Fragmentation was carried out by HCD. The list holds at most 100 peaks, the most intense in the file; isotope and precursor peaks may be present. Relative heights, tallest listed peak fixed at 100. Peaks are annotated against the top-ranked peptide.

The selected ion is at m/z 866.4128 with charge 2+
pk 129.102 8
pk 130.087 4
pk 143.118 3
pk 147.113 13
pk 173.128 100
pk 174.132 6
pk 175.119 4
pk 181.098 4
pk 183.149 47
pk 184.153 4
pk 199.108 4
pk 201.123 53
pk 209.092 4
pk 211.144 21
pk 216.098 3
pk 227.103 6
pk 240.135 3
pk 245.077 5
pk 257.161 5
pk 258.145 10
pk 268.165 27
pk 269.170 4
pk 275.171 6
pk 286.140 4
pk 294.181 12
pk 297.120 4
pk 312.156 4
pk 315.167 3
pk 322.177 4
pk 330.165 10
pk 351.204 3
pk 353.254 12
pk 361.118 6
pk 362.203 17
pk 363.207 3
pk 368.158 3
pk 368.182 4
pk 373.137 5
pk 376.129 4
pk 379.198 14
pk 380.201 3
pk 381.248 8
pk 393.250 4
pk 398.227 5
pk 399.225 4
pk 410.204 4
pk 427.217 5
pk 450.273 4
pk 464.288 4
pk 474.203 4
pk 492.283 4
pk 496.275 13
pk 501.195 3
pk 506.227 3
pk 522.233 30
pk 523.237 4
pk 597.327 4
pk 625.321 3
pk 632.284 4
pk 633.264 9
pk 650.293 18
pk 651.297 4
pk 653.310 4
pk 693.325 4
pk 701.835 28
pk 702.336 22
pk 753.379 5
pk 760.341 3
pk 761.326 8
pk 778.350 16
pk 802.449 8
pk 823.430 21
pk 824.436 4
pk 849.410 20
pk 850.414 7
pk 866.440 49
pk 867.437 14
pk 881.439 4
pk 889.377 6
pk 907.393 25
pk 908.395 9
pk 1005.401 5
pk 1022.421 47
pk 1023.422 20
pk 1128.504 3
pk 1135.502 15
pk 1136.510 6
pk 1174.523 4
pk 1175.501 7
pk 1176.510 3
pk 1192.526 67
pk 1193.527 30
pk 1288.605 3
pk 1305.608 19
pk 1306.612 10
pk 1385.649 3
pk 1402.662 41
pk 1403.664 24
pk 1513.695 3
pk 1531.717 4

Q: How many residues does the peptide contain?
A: 15 residues in total.

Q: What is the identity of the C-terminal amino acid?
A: The residue is lysine (K).

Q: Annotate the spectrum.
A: 147.11 = y1; 275.17 = y2; 362.20 = y3; 522.23 = y4; 650.29 = y5; 778.35 = y6; 907.39 = y7; 1022.42 = y8; 1135.50 = y9; 1192.53 = y10; 1305.61 = y11; 653.31 = y11^2+; 1402.66 = y12; 701.84 = y12^2+; 1531.72 = y13; 201.12 = b2; 330.17 = b3; 427.22 = b4; 597.33 = b6; 129.10 = y1-18; 130.09 = y1-17; 257.16 = y2-18; 258.15 = y2-17; 632.28 = y5-18; 633.26 = y5-17; 760.34 = y6-18; 761.33 = y6-17; 889.38 = y7-18; 1005.40 = y8-17; 1174.52 = y10-18; 1175.50 = y10-17; 693.33 = y12-17^2+; 1513.70 = y13-18; 312.16 = b3-18; 173.13 = a2; 399.23 = a4; 183.15 = internal PL-28; 199.11 = internal EP-28; 209.09 = internal EP-18; 211.14 = internal PL; 216.10 = internal SQ; 227.10 = internal EP; 245.08 = internal DE; 268.17 = internal PLG; 286.14 = internal GLD; 373.14 = internal DEQ; 376.13 = internal QC(cam)S; 381.25 = internal PLGL; 496.28 = internal PLGLD; 501.20 = internal DEQQ; 625.32 = internal PLGLDE; 174.13 = a2 iso1; 184.15 = internal PL-28 iso1; 269.17 = internal PLG iso1; 363.21 = y3 iso1; 523.24 = y4 iso1; 651.30 = y5 iso1; 702.34 = y12^2+ iso1; 908.40 = y7 iso1; 1023.42 = y8 iso1; 1136.51 = y9 iso1; 1176.51 = y10-17 iso1; 1193.53 = y10 iso1; 1306.61 = y11 iso1; 1403.66 = y12 iso1

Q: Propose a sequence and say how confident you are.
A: SIEPLGLDEQQC(cam)SQK (confident)

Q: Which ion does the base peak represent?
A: The signal at m/z 173.128 is annotated a2: the first 2 residues (SI), charge 1+, minus CO.

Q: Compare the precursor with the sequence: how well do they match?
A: The expected m/z is 866.4145, making the error -2.0 ppm.

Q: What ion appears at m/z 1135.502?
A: The annotation at m/z 1135.502 is y9, which stands for the last 9 residues (LDEQQCSQK), charge 1+.

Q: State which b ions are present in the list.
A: b2, b3, b4 and b6.